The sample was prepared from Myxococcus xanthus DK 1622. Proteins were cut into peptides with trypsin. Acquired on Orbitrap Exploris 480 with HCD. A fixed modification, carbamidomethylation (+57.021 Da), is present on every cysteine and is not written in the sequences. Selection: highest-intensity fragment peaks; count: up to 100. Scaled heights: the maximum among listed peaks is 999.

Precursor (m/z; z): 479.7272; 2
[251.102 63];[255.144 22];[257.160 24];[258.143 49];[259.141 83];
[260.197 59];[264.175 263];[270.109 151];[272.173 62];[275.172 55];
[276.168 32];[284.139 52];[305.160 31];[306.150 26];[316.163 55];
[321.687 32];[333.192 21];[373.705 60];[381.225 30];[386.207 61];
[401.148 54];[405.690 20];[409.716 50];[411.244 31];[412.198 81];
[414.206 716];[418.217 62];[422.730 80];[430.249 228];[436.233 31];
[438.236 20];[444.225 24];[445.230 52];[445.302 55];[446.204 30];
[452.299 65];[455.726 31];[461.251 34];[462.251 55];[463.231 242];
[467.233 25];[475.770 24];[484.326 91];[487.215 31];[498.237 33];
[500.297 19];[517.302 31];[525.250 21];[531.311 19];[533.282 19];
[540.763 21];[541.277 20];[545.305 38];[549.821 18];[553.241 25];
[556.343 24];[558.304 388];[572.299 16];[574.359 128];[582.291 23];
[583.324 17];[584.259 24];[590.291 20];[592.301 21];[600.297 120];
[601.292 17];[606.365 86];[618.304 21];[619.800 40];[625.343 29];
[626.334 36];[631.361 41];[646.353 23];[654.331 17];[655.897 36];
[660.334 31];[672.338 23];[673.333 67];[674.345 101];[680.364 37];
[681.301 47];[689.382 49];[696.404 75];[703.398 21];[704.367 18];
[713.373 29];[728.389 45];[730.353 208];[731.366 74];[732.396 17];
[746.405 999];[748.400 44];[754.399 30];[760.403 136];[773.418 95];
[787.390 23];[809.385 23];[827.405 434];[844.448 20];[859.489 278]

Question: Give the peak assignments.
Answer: 275.172 [y2] | 461.251 [y3] | 558.304 [y4] | 673.333 [y5] | 730.353 [y6] | 827.405 [y7] | 414.206 [y7++] | 401.148 [b4] | 257.160 [y2-H2O] | 258.143 [y2-NH3] | 444.225 [y3-NH3] | 541.277 [y4-NH3] | 405.690 [y7-NH3++] | 270.109 [PGD internal] | 412.198 [PWQ internal] | 553.241 [PGDPW internal] | 681.301 [PGDPWQ internal]

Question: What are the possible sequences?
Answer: MPGDPWQK
Match confidence: 99%
Other contenders: none in contention

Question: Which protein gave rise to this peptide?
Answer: 1,4-alpha-glucan branching enzyme GlgB (glgB, Q1D654), residues 548 to 555.